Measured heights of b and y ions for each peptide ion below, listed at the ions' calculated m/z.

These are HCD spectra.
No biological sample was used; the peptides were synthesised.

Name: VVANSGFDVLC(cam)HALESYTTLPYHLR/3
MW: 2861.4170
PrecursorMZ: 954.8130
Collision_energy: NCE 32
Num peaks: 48
175.12 10 y1
199.14 69 b2
270.18 15 b3
288.20 6 y2
343.19 7 y5(2+)
384.22 4 b4
399.73 2 y6(2+)
425.26 8 y3
471.26 5 b5
500.78 2 y8(2+)
582.31 1 y9(2+)
588.33 4 y4
625.83 2 y10(2+)
685.38 100 y5
685.83 1 b13(2+)
690.35 1 y11(2+)
742.37 1 b14(2+)
782.41 3 y13(2+)
790.37 1 b8
798.46 18 y6
806.89 1 b15(2+)
850.41 1 b16(2+)
850.94 9 y14(2+)
889.44 2 b9
899.51 22 y7
930.96 8 y15(2+)
931.94 3 b17(2+)
987.50 9 y16(2+)
1000.56 28 y8
1037.03 9 y17(2+)
1094.55 9 y18(2+)
1163.62 12 y9
1168.08 6 y19(2+)
1196.59 18 y20(2+)
1240.11 15 y21(2+)
1250.65 21 y10
1297.13 15 y22(2+)
1332.65 35 y23(2+)
1370.65 2 b13
1379.70 17 y11
1382.18 2 y24(2+)
1483.74 1 b14
1492.78 13 y12
1563.82 11 y13
1700.88 6 y14
1860.91 4 y15
1862.87 2 b17
1973.99 2 y16

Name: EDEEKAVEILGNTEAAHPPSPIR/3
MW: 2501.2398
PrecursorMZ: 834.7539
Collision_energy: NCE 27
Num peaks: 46
175.12 6 y1
245.08 3 b2
333.70 13 y6(2+)
374.12 5 b3
385.26 3 y3
402.23 10 y7(2+)
437.75 1 y8(2+)
472.29 1 y4
473.27 4 y9(2+)
503.16 6 b4
537.79 1 y10(2+)
569.34 10 y5
588.31 3 y11(2+)
631.26 4 b5
645.33 3 y12(2+)
666.39 100 y6
673.84 16 y13(2+)
702.29 12 b6
714.85 4 b13(2+)
730.39 15 y14(2+)
786.93 11 y15(2+)
801.36 12 b7
803.45 13 y7
814.89 1 b15(2+)
850.40 1 b16(2+)
851.45 25 y16(2+)
874.49 8 y8
900.98 22 y17(2+)
918.93 20 b17(2+)
930.41 5 b8
936.50 29 y18(2+)
945.53 8 y9
967.46 1 b18(2+)
1000.55 9 y19(2+)
1043.49 7 b9
1065.07 2 y20(2+)
1074.57 4 y10
1156.57 5 b10
1164.57 2 b22(2+)
1175.62 3 y11
1213.59 2 b11
1289.66 2 y12
1327.64 1 b12
1346.68 5 y13
1699.80 5 b16
1836.86 2 b17

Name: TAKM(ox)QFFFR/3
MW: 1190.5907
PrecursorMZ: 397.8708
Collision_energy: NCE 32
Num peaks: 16
173.09 13 b2
175.12 38 y1
224.61 1 b4(2+)
235.13 2 y3(2+)
288.64 1 b5(2+)
301.19 5 b3
308.67 1 y4(2+)
322.19 53 y2
448.22 4 b4
469.26 100 y3
510.26 8 y7(2+)
545.78 3 y8(2+)
576.28 6 b5
616.32 32 y4
744.38 26 y5
891.42 12 y6

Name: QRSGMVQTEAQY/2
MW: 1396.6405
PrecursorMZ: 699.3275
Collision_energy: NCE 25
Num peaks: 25
182.08 17 y1
285.17 11 b2
310.14 57 y2
372.20 2 b3
381.18 26 y3
394.20 10 b7(2+)
429.22 2 b4
444.72 17 b8(2+)
509.24 62 b9(2+)
510.22 7 y4
544.76 72 b10(2+)
560.26 21 b5
608.79 82 b11(2+)
611.27 16 y5
659.33 58 b6
739.33 14 y6
787.39 72 b7
838.39 4 y7
888.44 35 b8
969.43 1 y8
1017.48 80 b9
1088.52 100 b10
1113.49 2 y10
1216.57 13 b11
1269.59 1 y11

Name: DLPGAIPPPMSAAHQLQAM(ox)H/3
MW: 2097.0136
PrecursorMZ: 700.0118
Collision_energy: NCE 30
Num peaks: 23
156.08 8 y1
229.12 2 b2
303.11 3 y2
374.15 3 y3
383.19 1 b4
454.23 9 b5
502.21 1 y4
555.26 1 y10(2+)
567.31 2 b6
615.29 4 y5
669.31 7 y12(2+)
717.83 25 y13(2+)
743.35 2 y6
766.36 100 y14(2+)
822.90 4 y15(2+)
880.41 2 y7
886.93 2 y17(2+)
935.46 1 y18(2+)
951.45 1 y8
1109.52 1 y10
1337.61 4 y12
1434.66 2 y13
1531.71 1 y14